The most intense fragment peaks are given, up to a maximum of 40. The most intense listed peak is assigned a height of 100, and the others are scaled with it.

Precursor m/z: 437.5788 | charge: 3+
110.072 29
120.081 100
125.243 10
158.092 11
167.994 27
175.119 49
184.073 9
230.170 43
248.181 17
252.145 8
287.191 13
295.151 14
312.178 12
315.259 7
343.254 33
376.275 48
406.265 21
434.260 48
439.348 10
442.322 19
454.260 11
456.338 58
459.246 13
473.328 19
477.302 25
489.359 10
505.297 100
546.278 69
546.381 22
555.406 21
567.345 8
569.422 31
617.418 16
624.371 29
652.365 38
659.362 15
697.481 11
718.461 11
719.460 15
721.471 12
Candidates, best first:
* [+229.1629]-GFAFISFHR (confidence 0.99)
Theoretical neutral mass: 1309.7134 Da
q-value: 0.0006
Taxon: Gadus morhua
Precursor neutral mass: 1309.715 Da
Annotation:
110.072 29 imm(H)
120.081 100 imm(F)
125.243 10 unknown
158.092 11 y1-NH3
167.994 27 unknown
175.119 49 y1
184.073 9 unknown
230.170 43 cleaved tag
248.181 17 unknown
252.145 8 unknown
287.191 13 b1
295.151 14 y2-NH3
312.178 12 y2
315.259 7 unknown
343.254 33 unknown
376.275 48 unknown
406.265 21 a2
434.260 48 b2
439.348 10 unknown
442.322 19 unknown
454.260 11 unknown
456.338 58 unknown
459.246 13 y3
473.328 19 unknown
477.302 25 a3
489.359 10 unknown
505.297 100 b3
546.278 69 y4
546.381 22 unknown
555.406 21 unknown
567.345 8 unknown
569.422 31 unknown
617.418 16 unknown
624.371 29 a4
652.365 38 b4
659.362 15 y5
697.481 11 unknown
718.461 11 unknown
719.460 15 unknown
721.471 12 unknown

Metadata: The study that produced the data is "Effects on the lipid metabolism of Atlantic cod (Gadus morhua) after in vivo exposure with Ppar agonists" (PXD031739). Source species: Gadus morhua. Recorded for this sample: material: liver. The proteins were cleaved with trypsin. The instrument was Q Exactive, and the fragmentation method was HCD.